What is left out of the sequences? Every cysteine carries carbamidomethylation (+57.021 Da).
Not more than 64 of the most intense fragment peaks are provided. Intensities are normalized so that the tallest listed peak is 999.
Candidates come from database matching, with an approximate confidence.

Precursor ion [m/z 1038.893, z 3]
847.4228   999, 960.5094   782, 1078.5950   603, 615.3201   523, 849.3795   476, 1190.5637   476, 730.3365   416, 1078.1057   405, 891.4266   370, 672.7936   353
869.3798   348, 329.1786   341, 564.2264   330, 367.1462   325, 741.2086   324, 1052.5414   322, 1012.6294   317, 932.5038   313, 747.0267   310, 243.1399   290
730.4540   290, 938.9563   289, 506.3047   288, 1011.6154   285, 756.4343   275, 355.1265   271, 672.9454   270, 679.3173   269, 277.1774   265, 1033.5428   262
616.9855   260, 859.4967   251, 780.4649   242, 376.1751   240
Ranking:
- SFAEALEVIPYTLAENAGLNPIAIVTELR, uncertain
Observed mass: 3113.657 Da
Labelled peaks:
847.4228   999 b8, 960.5094   782 b9, 1078.5950   603 unassigned, 615.3201   523 unassigned, 849.3795   476 unassigned, 1190.5637   476 unassigned, 730.3365   416 b7-18, 1078.1057   405 y20(2+), 891.4266   370 unassigned, 672.7936   353 unassigned
869.3798   348 unassigned, 329.1786   341 unassigned, 564.2264   330 unassigned, 367.1462   325 unassigned, 741.2086   324 unassigned, 1052.5414   322 unassigned, 1012.6294   317 unassigned, 932.5038   313 unassigned, 747.0267   310 unassigned, 243.1399   290 unassigned
730.4540   290 y6, 938.9563   289 unassigned, 506.3047   288 y9(2+), 1011.6154   285 y9, 756.4343   275 unassigned, 355.1265   271 unassigned, 672.9454   270 unassigned, 679.3173   269 unassigned, 277.1774   265 unassigned, 1033.5428   262 unassigned
616.9855   260 unassigned, 859.4967   251 unassigned, 780.4649   242 unassigned, 376.1751   240 unassigned

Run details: Source organism: Arabidopsis thaliana. Sample details: extract: IgG bead affinity purification, in-gel tryptic digest. Digested with trypsin. The instrument in this experiment was maXis.